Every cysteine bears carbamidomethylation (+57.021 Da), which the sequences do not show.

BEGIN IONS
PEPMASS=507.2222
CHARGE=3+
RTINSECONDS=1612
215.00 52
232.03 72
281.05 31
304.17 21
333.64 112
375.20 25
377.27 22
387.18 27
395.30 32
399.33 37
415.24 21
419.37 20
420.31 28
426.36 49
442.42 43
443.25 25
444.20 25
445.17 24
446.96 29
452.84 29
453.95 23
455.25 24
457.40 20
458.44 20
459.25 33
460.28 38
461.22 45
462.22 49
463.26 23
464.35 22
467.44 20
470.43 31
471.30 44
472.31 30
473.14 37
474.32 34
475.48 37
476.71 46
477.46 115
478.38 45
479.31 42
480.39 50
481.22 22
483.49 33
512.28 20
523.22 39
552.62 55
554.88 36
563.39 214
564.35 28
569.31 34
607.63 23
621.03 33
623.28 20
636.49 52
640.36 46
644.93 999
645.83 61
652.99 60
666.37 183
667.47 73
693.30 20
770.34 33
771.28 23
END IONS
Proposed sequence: ACYNCGQPGHLSR
How sure: 0.99
Alternative assignments: none found
Mods: only the fixed ones
Calculated mass: 1518.6456 Da
Residues whose order the peaks leave open: A1-C2, N4-Q7, L11-R13
Peaks accounted for:
b2 232.03
y6++ 333.64
y3 375.20
y4 512.28
y10++ 563.39
y5 569.31
y11++ 644.93
y6 666.37
y6 iso1 667.47

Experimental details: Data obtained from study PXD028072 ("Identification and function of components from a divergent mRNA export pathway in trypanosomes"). Source organism: Trypanosoma cruzi Dm28c. Recorded for this sample: strain: Dm28c; genotype: wild type. Digestion: trypsin. What were the spectra measured on? LTQ Orbitrap XL ETD. Fragment masses are of low resolution, good to about 0.5 m/z.